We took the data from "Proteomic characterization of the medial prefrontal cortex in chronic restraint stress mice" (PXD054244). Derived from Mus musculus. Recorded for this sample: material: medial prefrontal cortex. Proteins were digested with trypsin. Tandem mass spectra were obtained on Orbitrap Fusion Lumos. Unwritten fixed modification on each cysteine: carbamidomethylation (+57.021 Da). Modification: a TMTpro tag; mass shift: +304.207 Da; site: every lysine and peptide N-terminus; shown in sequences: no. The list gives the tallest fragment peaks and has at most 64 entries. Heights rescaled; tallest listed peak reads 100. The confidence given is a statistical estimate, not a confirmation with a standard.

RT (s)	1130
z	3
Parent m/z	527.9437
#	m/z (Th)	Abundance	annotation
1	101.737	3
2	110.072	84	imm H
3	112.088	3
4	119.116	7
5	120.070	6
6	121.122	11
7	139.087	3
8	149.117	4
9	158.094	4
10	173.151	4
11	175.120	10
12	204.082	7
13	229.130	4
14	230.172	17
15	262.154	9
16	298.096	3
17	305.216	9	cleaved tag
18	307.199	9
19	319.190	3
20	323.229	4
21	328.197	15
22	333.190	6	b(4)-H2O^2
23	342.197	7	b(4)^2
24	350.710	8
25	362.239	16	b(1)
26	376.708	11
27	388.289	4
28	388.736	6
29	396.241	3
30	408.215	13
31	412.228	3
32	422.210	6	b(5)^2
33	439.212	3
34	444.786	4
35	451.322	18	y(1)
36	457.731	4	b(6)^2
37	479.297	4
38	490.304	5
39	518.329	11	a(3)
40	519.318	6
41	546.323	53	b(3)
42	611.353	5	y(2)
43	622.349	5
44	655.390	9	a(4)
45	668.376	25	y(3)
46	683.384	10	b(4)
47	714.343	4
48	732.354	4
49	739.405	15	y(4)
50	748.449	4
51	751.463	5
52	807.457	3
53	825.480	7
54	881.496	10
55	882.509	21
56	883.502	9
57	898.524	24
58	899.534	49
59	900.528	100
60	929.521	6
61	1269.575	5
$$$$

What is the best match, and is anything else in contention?
1) GPSHCAGCK 0.99

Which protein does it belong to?
Actin-binding LIM protein 3 (Ablim3, Q69ZX8), residues 147 to 155.

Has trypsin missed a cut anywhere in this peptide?
No missed cleavages.

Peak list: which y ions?
y1, y2, y3 and y4.

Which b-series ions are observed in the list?
b1, b3, b4, b5 and b6.